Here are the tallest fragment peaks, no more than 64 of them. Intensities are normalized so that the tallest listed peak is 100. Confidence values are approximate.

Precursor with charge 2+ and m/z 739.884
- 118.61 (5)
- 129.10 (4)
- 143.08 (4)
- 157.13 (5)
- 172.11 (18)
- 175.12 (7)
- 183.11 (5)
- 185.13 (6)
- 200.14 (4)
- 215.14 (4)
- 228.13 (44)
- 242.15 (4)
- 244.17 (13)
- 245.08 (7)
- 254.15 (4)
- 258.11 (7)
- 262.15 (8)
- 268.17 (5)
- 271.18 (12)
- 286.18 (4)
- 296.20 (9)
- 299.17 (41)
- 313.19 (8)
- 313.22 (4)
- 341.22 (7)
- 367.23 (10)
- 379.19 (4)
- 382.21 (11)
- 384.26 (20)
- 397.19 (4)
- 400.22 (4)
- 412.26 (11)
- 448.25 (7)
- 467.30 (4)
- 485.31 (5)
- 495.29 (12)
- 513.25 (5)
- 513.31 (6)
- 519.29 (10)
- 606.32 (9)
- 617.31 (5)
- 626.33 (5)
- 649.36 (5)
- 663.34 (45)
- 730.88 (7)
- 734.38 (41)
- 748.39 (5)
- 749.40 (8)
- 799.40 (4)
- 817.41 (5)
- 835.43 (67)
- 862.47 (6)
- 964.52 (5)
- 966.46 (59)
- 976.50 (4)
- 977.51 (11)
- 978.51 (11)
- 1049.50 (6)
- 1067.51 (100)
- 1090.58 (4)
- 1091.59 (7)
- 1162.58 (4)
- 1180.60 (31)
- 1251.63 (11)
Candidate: AGVALTMTAGSASVSR
Estimated probability: 99%
Modifications: none
Chemical formula: C60H107N19O22S
Calculated monoisotopic mass: 1477.7559 Da
Bonds covered: 12 of 15
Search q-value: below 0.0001
Protein match: NADH:flavin oxidoreductase/NADH oxidase (Pden_1197, A1B1A8)
Residues: 50-65
Taxon: Paracoccus denitrificans
Order taken from the database: A1-V3, S13-V14
Ions assigned:
  157.13 internal AL-CO
  175.12 y1
  185.13 internal AL
  200.14 a3
  215.14 internal LT
  228.13 b3
  262.15 y2
  268.17 internal ALT-H2O
  271.18 a4
  286.18 internal ALT
  299.17 b4
  341.22 internal GVAL
  384.26 a5
  412.26 b5
  448.25 y4
  485.31 a6
  495.29 b6-H2O
  513.31 b6
  519.29 y5
  606.32 y6
  617.31 y13-H2O²⁺
  663.34 y7
  730.88 parent-H2O²⁺
  734.38 y8
  817.41 y9-H2O
  835.43 y9
  966.46 y10
  1049.50 y11-H2O
  1067.51 y11
  1162.58 y12-H2O
  1180.60 y12
  1251.63 y13

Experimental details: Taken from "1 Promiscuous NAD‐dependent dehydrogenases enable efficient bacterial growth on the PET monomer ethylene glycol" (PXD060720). The origin of the sample is Paracoccus denitrificans SD1. Experimental condition: material: cells. The protease here was trypsin. Data were collected with HCD fragmentation on Orbitrap Exploris 480.